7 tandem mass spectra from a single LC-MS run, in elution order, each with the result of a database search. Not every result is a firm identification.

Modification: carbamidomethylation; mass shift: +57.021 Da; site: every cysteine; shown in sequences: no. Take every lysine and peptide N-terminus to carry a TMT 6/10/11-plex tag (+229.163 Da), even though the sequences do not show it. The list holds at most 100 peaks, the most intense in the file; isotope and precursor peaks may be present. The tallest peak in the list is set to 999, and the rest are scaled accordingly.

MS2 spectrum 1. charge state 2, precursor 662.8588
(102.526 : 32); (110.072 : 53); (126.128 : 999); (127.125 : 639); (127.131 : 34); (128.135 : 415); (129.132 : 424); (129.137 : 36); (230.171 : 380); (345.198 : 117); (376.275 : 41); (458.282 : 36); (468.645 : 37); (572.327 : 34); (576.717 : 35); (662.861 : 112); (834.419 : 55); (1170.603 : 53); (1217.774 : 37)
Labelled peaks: 376.275 is y1, 345.198 is b1, 458.282 is b2, 572.327 is b3, 834.419 is b5, 662.861 is p(2+), 230.171 is tag ion, 126.128 is tag reporter, 127.125 is tag reporter, 127.131 is tag reporter, 128.135 is tag reporter, 129.132 is tag reporter, 129.137 is tag reporter
Best hit: DLNFDDK - high
Molecular formula: C53[13C]8H95N11[15N]2O19; Bonds covered: 5 of 6

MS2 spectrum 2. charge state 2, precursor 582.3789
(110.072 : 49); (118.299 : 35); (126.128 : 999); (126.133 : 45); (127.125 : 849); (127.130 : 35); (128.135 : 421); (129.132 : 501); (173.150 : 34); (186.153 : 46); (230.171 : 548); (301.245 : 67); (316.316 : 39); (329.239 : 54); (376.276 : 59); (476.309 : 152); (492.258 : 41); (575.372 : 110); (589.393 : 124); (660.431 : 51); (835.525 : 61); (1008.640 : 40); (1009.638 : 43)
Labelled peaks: no ion series assigned
Best hit: no peptide assigned

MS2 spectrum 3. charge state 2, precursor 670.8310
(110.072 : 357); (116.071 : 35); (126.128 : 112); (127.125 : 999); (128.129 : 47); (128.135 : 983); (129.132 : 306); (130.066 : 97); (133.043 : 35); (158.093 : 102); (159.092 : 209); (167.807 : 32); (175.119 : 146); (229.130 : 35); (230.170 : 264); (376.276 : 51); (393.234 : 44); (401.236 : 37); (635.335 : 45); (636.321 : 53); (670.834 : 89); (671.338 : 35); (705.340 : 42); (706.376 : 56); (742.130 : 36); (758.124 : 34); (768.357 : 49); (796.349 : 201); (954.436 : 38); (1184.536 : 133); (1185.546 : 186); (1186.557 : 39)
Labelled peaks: 175.119 is y1, 393.234 is b1, 636.321 is b3, 796.349 is b4, 158.093 is y1-NH3, 229.130 is y2-NH3, 768.357 is a4, 670.834 is p(2+), 133.043 is Imm-C(cam), 159.092 is Imm-W, 230.170 is tag ion, 126.128 is tag reporter, 127.125 is tag reporter, 128.129 is tag reporter, 128.135 is tag reporter, 129.132 is tag reporter, 671.338 is p(2+) 13C
Best hit: YENCWLAR - moderate

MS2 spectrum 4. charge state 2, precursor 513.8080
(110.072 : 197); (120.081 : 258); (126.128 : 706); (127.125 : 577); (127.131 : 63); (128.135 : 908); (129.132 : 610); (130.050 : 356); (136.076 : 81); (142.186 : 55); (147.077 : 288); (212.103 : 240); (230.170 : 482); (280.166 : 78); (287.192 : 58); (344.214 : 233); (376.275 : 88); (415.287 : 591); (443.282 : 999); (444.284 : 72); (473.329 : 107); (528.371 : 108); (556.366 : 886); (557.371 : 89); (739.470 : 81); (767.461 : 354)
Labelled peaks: no ion series assigned
Best hit: no reliable match

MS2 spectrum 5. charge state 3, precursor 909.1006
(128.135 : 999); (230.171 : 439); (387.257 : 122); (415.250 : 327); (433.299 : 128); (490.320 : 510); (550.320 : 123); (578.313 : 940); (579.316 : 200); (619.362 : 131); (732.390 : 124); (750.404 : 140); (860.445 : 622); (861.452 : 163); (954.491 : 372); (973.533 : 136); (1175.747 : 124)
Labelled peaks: 433.299 is y2, 490.320 is y3, 619.362 is y4, 750.404 is y5, 954.491 is y7, 415.250 is b2, 578.313 is b3, 732.390 is b5, 860.445 is b6, 973.533 is b7, 387.257 is a2, 550.320 is a3, 230.171 is tag ion, 128.135 is tag reporter, 579.316 is b3 13C, 861.452 is b6 13C
Best hit: NAYPGQISSNMFCAGFMEGGK at M+1 - high
Molecular formula: C113[13C]8H184N28[15N]2O35S3; Bonds covered: 10 of 20

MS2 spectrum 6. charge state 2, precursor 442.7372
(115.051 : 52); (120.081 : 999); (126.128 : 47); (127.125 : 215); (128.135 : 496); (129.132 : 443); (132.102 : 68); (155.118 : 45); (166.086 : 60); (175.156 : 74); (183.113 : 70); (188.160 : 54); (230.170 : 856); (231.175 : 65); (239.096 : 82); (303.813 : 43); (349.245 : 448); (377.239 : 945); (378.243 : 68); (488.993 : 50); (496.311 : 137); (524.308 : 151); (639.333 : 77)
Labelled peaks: no ion series assigned
Best hit: unidentified

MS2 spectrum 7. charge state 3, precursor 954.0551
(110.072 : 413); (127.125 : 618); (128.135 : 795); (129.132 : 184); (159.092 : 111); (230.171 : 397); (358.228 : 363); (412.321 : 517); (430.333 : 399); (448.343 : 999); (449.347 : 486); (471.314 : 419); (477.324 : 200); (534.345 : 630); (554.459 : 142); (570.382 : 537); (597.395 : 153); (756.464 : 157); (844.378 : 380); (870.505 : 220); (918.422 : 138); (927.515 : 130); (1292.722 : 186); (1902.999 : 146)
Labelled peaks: no ion series assigned
Best hit: unknown

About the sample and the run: Source species: Danio rerio. Zebrafish were exposed for 21 days to the aromatase inhibitor fadrozole at 0, 0.1, 1 and 10 µg/L in a fish short-term reproduction assay to link aromatase inhibition with reproductive effects. Liver and gonad proteomes of each sex were quantified by TMT-6plex, with the dose groups and replicates pooled into one multiplexed run per tissue. Sample details: material: liver; time: 21 days exposure. The peptides come from proteins digested with trypsin. The measurements were made on Q Exactive.